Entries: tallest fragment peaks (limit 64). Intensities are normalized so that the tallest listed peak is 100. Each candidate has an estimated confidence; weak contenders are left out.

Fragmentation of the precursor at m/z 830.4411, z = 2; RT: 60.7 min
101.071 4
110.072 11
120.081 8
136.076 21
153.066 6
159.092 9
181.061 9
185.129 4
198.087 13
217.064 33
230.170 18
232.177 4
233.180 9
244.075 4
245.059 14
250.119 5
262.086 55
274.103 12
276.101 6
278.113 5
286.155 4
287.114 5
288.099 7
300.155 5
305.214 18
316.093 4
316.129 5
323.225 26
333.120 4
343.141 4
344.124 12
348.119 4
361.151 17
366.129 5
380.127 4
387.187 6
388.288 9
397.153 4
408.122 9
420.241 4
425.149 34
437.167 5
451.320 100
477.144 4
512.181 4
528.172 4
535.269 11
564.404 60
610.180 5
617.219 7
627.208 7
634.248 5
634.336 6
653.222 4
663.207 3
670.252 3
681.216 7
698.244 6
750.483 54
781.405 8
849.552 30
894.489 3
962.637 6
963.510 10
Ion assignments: y1 (451.320); y2 (564.404); b2 (262.086); y3 (750.483); b3 (425.149); y4 (849.552); immonium Y (136.076); whole tag (305.214); b3-CH4SO (361.151); b2-NH3 (245.059); b2-CH4SO (198.087); SDA internal (274.103); immonium W (159.092); b3-NH3 (408.122); b6-NH3 (681.216); b5 (627.208); b6 (698.244); SDAI internal (387.187); y5 (962.637); NY internal (278.113); YSD internal (366.129); YSDA internal (437.167); b5-NH3 (610.180); DAI internal (300.155); b6-CH4SO (634.248); NY-CO internal (250.119); YSD-H2O internal (348.119); a3 (397.153); b4 (512.181); VW internal (286.155); AI internal (185.129); b2-H2O (244.075); a6 (670.252)
ID: M(+15.99)NYSDAIVWLK(+304.21)
Confidence: 0.99
Not ruled out: -
PTMs: oxidation on M1 and a TMTpro tag on K11; Theoretical neutral mass: 1658.8663 Da; Precursor error: +0.8 ppm; Protein match: Asparagine--tRNA ligase, cytoplasmic (NARS1, O43776); Residues: 391-401; Taxon: Homo sapiens; Order taken from the database: M1-N2

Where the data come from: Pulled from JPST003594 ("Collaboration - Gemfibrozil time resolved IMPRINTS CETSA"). Sample: Homo sapiens. The sample: strain: PC3; fraction: 12. The enzyme used for digestion was trypsin. The instrument was Q Exactive, and the fragmentation method was HCD.